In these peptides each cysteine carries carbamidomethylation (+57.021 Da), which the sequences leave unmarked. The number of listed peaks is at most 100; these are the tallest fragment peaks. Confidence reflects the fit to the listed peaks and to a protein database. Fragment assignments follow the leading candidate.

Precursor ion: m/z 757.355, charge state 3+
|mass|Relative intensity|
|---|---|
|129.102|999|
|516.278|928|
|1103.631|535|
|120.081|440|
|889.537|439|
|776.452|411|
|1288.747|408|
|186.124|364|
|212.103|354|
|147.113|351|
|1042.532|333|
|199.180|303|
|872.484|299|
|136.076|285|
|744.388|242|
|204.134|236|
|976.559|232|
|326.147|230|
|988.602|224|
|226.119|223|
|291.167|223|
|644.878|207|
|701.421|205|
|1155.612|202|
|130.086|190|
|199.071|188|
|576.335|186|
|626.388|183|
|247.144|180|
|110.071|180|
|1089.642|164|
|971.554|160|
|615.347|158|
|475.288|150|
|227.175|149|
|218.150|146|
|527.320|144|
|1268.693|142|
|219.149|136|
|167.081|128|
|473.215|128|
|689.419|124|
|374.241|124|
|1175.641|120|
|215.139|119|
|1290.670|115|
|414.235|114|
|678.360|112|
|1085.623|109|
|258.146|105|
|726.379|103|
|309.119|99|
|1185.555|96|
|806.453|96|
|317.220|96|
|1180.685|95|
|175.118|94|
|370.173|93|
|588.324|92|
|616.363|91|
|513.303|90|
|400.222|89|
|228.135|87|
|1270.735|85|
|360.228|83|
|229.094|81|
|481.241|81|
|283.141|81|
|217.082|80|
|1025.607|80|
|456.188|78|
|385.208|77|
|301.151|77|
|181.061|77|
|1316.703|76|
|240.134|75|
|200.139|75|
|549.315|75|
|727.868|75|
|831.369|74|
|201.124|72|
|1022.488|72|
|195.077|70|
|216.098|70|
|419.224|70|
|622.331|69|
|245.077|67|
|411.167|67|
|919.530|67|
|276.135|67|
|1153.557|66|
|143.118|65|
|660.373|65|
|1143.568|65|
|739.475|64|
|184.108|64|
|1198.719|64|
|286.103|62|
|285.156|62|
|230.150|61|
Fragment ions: 147.113 = y1 +K; 291.167 = y3 +GS; 419.224 = y4 +Q; 516.278 = y5 +P; 615.347 = y6 +V; 744.388 = y7 +E; 872.484 = y8 +K; 971.554 = y9 +V; 1175.641 = y11 +GF; 588.324 = y11^2; 1290.670 = y12 +D; 212.103 = b2 +PN; 326.147 = b3 +N; 473.215 = b4 +F; 129.102 = y1-H2O; 130.086 = y1-NH3; 726.379 = y7-H2O; 195.077 = b2-NH3; 309.119 = b3-NH3; 456.188 = b4-NH3; 184.108 = a2; 283.141 = int(PQG); 370.173 = int(PQGS); 120.081 = imm. F; 136.076 = imm. Y
Likeliest peptide: PNNFQTN[Deamidated]YDGFVKEVPQGSK (fair, 70%); or PNNFQTNYDGFVKEVPQGSK as its M+1 isotope (speculative, 15%); or PNNFQ[Deamidated]TNYDGFVKEVPQGSK (speculative, 5%)
Observed mass: 2269.043 Da

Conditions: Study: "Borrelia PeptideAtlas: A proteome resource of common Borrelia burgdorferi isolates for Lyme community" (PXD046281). This one is from Borreliella burgdorferi.